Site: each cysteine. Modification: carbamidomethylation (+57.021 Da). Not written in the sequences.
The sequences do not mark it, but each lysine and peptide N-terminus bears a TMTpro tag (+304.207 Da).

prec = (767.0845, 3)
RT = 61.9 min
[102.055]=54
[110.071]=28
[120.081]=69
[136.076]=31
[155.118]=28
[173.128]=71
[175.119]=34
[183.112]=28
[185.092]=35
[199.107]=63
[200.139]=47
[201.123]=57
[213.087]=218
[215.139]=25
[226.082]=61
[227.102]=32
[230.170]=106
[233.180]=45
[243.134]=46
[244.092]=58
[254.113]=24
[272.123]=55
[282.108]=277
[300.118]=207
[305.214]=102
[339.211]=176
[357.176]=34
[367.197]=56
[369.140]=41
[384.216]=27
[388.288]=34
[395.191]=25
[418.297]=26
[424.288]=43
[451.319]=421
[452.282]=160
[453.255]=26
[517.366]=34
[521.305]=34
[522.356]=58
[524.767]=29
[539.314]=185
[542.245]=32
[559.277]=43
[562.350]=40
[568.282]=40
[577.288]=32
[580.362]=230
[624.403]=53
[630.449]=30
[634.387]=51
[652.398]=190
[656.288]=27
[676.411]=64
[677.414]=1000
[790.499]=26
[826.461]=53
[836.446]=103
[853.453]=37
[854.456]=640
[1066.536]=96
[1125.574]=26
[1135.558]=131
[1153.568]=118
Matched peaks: 451.32 -> y1 | 580.36 -> y2 | 677.41 -> y3 | 339.21 -> y3++ | 790.50 -> y4 | 452.28 -> b1 | 539.31 -> b2 | 652.40 -> b3 | 854.46 -> b5 | 1066.54 -> b7 | 1153.57 -> b8 | 562.35 -> y2-H2O | 521.31 -> b2-H2O | 634.39 -> b3-H2O | 836.45 -> b5-H2O | 1135.56 -> b8-H2O | 424.29 -> a1 | 624.40 -> a3 | 826.46 -> a5 | 1125.57 -> a8 | 173.13 -> internal SI-CO | 183.11 -> internal SI-H2O | 185.09 -> internal SP | 199.11 -> internal PE-CO | 201.12 -> internal SI | 213.09 -> internal PD | 215.14 -> internal LE-CO | 226.08 -> internal EN-H2O | 227.10 -> internal PE | 243.13 -> internal LE | 244.09 -> internal EN | 282.11 -> internal DSP-H2O | 300.12 -> internal DSP | 357.18 -> internal LEN | 542.25 -> internal PDSLE | 656.29 -> internal PDSLEN | 102.06 -> Imm-E | 120.08 -> Imm-F | 305.21 -> whole tag
Possible peptides:
#1 FSIDSPDSLENIPEK, 0.99
Calculated mass: 2298.2240 Da
Cleavages seen: 10 of 14
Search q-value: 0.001
Precursor neutral mass: 2298.232 Da

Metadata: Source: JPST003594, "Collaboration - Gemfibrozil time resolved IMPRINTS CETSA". Organism: Homo sapiens. Conditions of this sample: strain: PC3; fraction: 8. Digestion: trypsin. Acquired on Q Exactive with HCD.